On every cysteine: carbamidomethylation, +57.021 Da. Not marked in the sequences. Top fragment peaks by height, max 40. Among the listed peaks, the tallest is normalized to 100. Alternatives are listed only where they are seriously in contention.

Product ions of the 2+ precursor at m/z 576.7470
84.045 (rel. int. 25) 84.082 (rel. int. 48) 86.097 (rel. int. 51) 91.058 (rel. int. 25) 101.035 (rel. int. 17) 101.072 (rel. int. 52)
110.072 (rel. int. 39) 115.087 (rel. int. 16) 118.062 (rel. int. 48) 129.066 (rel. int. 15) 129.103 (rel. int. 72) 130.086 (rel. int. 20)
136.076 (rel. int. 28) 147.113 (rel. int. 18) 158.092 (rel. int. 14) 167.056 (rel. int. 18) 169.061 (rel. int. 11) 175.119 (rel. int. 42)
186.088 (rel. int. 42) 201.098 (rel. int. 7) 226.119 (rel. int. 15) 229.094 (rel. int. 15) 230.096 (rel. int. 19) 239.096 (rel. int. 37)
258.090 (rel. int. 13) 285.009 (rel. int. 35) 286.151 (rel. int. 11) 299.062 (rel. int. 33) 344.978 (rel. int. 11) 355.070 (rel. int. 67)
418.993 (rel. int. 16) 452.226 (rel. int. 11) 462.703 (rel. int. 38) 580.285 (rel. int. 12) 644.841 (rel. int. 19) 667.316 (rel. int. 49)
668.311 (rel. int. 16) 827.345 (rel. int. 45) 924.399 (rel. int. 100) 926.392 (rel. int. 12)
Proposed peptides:
* [+43.0058]-GQPCSQNYR | 99%
PTMs: carbamylation on the N-terminus | Precursor error: +1.4 ppm | Backbone bonds with an ion: 7 of 8 | Source protein: Inorganic pyrophosphatase 2, mitochondrial (PPA2, Q9H2U2) | Species: Homo sapiens | Precursor neutral mass: 1151.479 Da
Assignments: imm Q-NH3 = 84.045, b1+ = 101.035, imm Q = 101.072, imm Y = 136.076, y1-NH3+ = 158.092, y1+ = 175.119, a2+ = 201.098, b2+ = 229.094, y3+ = 452.226, y7++ = 462.703, y4+ = 580.285, y5+ = 667.316, y6+ = 827.345, y7+ = 924.399

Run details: The sample was sourced from Homo sapiens. Experimental condition: material: lung tissue; clinical group: lung squamous cell carcinoma tumor; method: label-free LC-MS/MS, Q Exactive, basic reversed-phase fractionation; fraction: bRPLC fraction 06. The proteins were cleaved with trypsin. Fragmentation = HCD.